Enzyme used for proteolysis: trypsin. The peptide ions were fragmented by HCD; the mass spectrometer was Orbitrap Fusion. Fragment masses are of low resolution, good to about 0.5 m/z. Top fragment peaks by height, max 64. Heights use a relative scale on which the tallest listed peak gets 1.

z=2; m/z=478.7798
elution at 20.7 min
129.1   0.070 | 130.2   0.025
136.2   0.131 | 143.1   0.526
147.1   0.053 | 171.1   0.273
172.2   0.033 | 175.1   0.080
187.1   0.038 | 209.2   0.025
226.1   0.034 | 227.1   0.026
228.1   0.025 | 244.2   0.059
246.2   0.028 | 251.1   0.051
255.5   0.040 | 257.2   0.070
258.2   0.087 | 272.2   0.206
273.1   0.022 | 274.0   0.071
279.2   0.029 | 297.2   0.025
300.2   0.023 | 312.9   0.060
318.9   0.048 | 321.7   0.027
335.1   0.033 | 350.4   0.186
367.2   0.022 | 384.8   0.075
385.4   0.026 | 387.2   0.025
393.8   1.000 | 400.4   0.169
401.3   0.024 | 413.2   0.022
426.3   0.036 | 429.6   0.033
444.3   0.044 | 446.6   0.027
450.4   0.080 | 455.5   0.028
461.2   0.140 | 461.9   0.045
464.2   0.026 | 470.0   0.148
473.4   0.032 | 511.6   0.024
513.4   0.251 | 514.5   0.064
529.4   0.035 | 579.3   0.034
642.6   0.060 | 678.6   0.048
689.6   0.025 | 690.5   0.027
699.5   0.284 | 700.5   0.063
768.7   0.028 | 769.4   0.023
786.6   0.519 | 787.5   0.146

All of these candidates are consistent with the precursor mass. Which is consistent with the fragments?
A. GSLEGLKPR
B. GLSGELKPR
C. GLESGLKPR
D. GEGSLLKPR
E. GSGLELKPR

Which one? B, GLSGELKPR. The counts of b and y ions that match are 11 for A, 15 for B, 12 for C, 10 for D and 9 for E.

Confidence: very high
Fragment assignments: 175.1 y1 +R | 272.2 y2 +P | 400.4 y3 +K | 513.4 y4 +L | 699.5 y6 +GE | 350.4 y6^2 | 786.6 y7 +S | 393.8 y7^2 | 450.4 y8^2 +L | 171.1 b2 +GL | 258.2 b3 +S | 444.3 b5 +GE | 297.2 b4-H2O | 426.3 b5-H2O | 143.1 a2 | 470.0 prec-H2O^2 | 401.3 y3 13C | 514.5 y4 13C | 700.5 y6 13C | 787.5 y7 13C